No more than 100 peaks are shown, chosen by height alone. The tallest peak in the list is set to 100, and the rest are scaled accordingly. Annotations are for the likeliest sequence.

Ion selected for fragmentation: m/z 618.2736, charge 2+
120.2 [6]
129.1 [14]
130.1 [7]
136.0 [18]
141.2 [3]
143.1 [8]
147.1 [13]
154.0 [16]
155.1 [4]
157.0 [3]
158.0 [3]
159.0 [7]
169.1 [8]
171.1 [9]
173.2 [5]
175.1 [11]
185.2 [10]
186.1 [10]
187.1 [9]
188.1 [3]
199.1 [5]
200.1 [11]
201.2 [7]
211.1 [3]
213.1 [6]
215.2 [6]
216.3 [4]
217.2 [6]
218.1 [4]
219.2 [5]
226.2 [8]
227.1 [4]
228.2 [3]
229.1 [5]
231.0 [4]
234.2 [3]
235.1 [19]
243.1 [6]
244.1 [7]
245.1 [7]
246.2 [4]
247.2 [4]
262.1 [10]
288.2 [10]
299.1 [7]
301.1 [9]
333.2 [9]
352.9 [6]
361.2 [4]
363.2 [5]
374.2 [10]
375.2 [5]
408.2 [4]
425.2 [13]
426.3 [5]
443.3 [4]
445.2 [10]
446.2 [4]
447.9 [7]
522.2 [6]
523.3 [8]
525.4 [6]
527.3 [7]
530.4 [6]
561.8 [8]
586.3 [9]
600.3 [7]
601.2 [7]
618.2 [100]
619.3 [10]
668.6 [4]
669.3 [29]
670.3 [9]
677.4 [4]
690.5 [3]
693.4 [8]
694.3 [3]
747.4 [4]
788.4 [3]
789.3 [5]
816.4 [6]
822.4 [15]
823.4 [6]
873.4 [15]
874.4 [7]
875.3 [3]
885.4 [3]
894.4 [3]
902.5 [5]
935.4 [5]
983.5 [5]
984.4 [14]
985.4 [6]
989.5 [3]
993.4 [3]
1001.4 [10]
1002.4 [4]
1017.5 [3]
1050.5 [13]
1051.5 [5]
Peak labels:
m/z 147.1: y1
m/z 262.1: y2
m/z 425.2: y3
m/z 669.3: y5
m/z 816.4: y6
m/z 873.4: y7
m/z 1001.4: y8
m/z 235.1: b2
m/z 363.2: b3
m/z 129.1: y1-H2O
m/z 408.2: y3-NH3
m/z 120.2: immonium F
m/z 136.0: immonium Y
m/z 426.3: y3 M+1
m/z 670.3: y5 M+1
m/z 874.4: y7 M+1
m/z 1002.4: y8 M+1
Best candidate: SM[Oxidation]QGFPFYDK (confidence 90%)
PTMs: oxidation on M2; Chemical formula: C57H78N12O17S; Precursor mass error: -0.2 ppm; Matched intensity: 23%; Precursor neutral mass: 1234.533 Da; Order not fixed by the main ion series: S1-M2, P6-F7

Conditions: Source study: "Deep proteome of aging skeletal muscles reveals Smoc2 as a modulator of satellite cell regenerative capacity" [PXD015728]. The sample comes from Homo sapiens. The proteins were cleaved with trypsin. Instrument | Orbitrap Fusion Lumos. Fragment m/z values are accurate only to about 0.5.